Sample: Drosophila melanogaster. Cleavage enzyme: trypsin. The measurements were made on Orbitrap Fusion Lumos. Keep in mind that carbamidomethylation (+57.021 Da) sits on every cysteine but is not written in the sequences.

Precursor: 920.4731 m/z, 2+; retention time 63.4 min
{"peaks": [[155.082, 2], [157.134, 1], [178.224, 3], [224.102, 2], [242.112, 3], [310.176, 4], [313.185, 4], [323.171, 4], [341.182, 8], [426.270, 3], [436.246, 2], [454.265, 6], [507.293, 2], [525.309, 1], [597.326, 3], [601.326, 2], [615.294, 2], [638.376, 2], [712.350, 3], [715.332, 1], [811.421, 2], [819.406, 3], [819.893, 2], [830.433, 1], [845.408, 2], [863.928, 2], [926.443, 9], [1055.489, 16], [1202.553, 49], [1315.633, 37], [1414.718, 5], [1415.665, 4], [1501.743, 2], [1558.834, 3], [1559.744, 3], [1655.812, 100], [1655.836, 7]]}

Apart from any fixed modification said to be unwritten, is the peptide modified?
None.

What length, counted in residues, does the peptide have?
17 residues in total.

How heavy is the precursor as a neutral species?
The m/z less the proton mass (1.00728), all multiplied by 2, is 1838.932 Da.

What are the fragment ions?
155.082 int. PG | 157.134 a2+ | 224.102 int. PGS-H2O | 242.112 int. PGS | 310.176 y2+ | 341.182 int. PGSV | 454.265 int. PGSVI | 507.293 b6-H2O+ | 525.309 b6+ | 597.326 y5+ | 638.376 b7+ | 712.350 y6+ | 811.421 y7+ | 819.406 y15-H2O++ | 819.893 y15-NH3++ | 863.928 y16++ | 926.443 y8+ | 1055.489 y9+ | 1202.553 y10+ | 1315.633 y11+ | 1414.718 y12+ | 1501.743 y13+ | 1655.812 y15+

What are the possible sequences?
LAPGSVIFEDVDSTVYK
Match probability: 0.99
Other possibilities: none

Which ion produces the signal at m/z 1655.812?
The peak at m/z 1655.812 is y15+: the last 15 residues (PGSVIFEDVDSTVYK), charge 1+.